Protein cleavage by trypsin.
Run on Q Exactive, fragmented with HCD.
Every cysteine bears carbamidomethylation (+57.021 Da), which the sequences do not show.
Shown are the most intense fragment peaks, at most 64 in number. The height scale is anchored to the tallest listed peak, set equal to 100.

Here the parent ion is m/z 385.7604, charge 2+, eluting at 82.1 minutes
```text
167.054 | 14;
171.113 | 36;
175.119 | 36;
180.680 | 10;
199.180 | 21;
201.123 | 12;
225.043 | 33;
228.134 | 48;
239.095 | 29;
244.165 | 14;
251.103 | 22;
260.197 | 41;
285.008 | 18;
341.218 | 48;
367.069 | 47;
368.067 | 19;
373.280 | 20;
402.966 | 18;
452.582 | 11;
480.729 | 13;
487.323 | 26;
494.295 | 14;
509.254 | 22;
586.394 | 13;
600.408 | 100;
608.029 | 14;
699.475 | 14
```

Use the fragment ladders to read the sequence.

From precursor m/z 385.7604 and charge 2+, the neutral mass comes to 769.506 Da.

y series, read from the C-terminus, starting from water plus a proton (19.018):
y2 260.197: +241.179 = possibly K + L/I (order not shown)
y3 373.280: +113.083 = L/I
y4 487.323: +114.043 = N
y5 600.408: +113.085 = L/I
y6 699.475: +99.067 = V
From the final y ion to the whole peptide (MH+): 71.04 = A

The steps fix AVLNL[gap 241.179], where a mass stands for residues that they leave open. Leu and Ile weigh the same, so both are written L.

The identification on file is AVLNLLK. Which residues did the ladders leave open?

241.179 = LK (calculated 241.179)
The whole peptide comes to 769.506 Da, against 769.506 measured.

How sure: highly likely
Fragment annotation: 171.11 b2, 244.17 y4^2, 260.20 y2, 341.22 int. LNL, 373.28 y3, 487.32 y4, 494.30 b5-NH3, 600.41 y5, 699.48 y6